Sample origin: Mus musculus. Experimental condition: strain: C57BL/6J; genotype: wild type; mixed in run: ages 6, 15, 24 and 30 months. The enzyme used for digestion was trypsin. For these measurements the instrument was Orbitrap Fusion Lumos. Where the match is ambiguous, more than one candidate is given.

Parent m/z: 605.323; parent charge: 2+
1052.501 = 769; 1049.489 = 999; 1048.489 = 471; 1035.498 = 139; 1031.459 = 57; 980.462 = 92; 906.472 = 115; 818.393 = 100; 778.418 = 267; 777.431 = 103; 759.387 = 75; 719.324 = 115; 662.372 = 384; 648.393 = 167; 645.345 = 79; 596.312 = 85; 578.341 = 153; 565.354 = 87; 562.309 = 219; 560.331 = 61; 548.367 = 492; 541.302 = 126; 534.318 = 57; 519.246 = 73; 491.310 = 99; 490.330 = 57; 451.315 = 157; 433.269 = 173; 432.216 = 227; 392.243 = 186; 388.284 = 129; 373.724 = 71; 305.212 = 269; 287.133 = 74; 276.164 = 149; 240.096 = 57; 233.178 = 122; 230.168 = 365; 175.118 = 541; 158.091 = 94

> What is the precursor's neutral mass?
With 1.00728 as the proton mass, (m/z − 1.00728) × 2 = 1208.631 Da.

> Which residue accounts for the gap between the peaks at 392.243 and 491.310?
That is a gap of 99.067, so it matches valine (V) (residue mass 99.068).

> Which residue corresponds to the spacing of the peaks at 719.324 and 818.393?
For a gap of 99.069, the match is valine (V), with residue mass 99.068.

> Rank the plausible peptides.
1. [+304.2071]-SVSAEQER	99%

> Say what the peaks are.
m/z 158.091: y1-NH3+
m/z 175.118: y1+
m/z 287.133: y2-NH3+
m/z 305.212: cleaved tag
m/z 392.243: b1+
m/z 432.216: y3+
m/z 491.310: b2+
m/z 560.331: b3-H2O+
m/z 578.341: b3+
m/z 596.312: precursor-H2O++
m/z 719.324: y6+
m/z 778.418: b5+
m/z 818.393: y7+
m/z 906.472: b6+

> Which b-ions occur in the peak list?
b1, b2, b3, b5 and b6.

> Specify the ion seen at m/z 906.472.
At m/z 906.472: b6+, corresponding to the first 6 residues (SVSAEQ), charge 1+.